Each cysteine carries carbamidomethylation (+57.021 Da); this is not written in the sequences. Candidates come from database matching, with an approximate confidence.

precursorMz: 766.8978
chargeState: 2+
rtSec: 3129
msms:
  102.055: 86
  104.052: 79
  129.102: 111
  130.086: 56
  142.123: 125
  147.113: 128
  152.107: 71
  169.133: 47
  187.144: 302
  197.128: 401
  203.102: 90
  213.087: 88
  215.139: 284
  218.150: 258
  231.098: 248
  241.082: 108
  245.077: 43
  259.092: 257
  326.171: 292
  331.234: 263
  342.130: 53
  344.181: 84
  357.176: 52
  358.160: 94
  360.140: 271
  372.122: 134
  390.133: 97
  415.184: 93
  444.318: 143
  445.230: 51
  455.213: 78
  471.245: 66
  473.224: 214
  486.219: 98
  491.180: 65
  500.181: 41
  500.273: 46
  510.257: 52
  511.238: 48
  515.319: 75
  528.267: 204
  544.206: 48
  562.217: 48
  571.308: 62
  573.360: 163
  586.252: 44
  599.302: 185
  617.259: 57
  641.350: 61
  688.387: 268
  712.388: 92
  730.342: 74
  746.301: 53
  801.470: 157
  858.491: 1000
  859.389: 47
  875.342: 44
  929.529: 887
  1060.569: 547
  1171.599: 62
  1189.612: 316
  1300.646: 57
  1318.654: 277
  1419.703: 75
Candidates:
  LTEEMAGLDEIIAK - 0.99
Calculated monoisotopic mass: 1531.7804 Da; Backbone bonds with an ion: 13 of 13; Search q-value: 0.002; Measured neutral mass: 1531.781 Da; Peptide ends: one end was not made by the enzyme; Order not shown by the fragments: none
Fragment assignments: 102.055 imm(E), 104.052 imm(M), 129.102 y_1-H2O, 130.086 y_1-NH3, 147.113 y_1, 187.144 a_2, 197.128 b_2-H2O, 203.102 int. TE-CO, 213.087 int. TE-H2O, 215.139 b_2, 218.150 y_2, 231.098 int. TE, 241.082 int. EE-H2O, 245.077 int. DE, 259.092 int. EE, 326.171 b_3-H2O, 331.234 y_3, 342.130 int. TEE-H2O, 344.181 b_3, 357.176 int. AGLD, 358.160 int. LDE, 360.140 int. TEE, 372.122 int. EEM-H2O, 390.133 int. EEM, 415.184 int. GLDE, 444.318 y_4, 445.230 a_4, 455.213 b_4-H2O, 471.245 int. LDEI, 473.224 b_4, 491.180 int. TEEM, 573.360 y_5, 586.252 b_5-H2O, 688.387 y_6, 801.470 y_7, 858.491 y_8, 929.529 y_9, 1060.569 y_10, 1171.599 y_11-H2O, 1189.612 y_11, 1300.646 y_12-H2O, 1318.654 y_12, 1419.703 y_13

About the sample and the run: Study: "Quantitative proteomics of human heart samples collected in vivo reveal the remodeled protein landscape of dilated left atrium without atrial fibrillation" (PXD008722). The biological material was derived from Homo sapiens. Experimental condition: material: right atrium biopsy; clinical group: mitral valve regurgitation; fraction: 7. Digestion protease: trypsin. The instrument was Q Exactive, and the fragmentation method was HCD.